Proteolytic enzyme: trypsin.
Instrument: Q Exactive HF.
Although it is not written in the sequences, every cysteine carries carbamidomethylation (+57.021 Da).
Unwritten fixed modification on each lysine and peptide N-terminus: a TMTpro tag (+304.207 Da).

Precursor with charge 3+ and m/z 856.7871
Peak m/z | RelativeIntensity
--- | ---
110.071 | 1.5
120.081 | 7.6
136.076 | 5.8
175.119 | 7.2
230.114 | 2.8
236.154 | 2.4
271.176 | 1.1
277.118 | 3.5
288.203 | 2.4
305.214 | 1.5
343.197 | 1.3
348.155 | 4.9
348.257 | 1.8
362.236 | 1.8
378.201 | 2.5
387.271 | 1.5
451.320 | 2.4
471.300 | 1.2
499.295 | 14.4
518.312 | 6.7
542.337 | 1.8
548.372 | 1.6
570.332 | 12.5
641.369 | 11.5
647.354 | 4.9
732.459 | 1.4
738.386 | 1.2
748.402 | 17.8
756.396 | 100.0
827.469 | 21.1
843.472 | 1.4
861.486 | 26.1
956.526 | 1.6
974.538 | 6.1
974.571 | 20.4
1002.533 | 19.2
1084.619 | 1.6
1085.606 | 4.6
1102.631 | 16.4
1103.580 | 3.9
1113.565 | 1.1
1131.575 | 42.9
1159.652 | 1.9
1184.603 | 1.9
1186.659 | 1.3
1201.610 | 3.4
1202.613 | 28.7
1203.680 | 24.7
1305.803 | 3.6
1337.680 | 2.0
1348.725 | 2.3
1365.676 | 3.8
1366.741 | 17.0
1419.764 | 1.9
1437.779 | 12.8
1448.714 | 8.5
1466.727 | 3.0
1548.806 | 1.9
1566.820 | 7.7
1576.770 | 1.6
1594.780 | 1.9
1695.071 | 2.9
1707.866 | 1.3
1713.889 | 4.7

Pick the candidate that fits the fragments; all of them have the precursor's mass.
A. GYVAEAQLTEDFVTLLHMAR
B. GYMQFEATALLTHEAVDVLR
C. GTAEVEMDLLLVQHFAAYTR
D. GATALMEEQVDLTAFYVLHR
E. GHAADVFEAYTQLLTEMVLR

GHAADVFEAYTQLLTEMVLR (E).

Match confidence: 99%
Assignments:
175.119	y1
288.203	y2
387.271	y3
518.312	y4
647.354	y5
748.402	y6
861.486	y7
974.571	y8
1102.631	y9
1203.680	y10
1366.741	y11
1437.779	y12
1566.820	y13
1713.889	y14
362.236	b1
499.295	b2
570.332	b3
641.369	b4
756.396	b5
1002.533	b7
1131.575	b8
1202.613	b9
1365.676	b10
1466.727	b11
1594.780	b12
1707.866	b13
271.176	y2-NH3
843.472	y7-H2O
1084.619	y9-H2O
1085.606	y9-NH3
1186.659	y10-NH3
1348.725	y11-H2O
1419.764	y12-H2O
1548.806	y13-H2O
738.386	b5-H2O
1113.565	b8-H2O
1184.603	b9-H2O
1448.714	b11-H2O
1576.770	b12-H2O
471.300	a2
542.337	a3
974.538	a7
1103.580	a8
1337.680	a10
230.114	internal-TQ
277.118	internal-FE
343.197	internal-TQL
348.155	internal-FEA
110.071	immonium H
120.081	immonium F
136.076	immonium Y
305.214	whole tag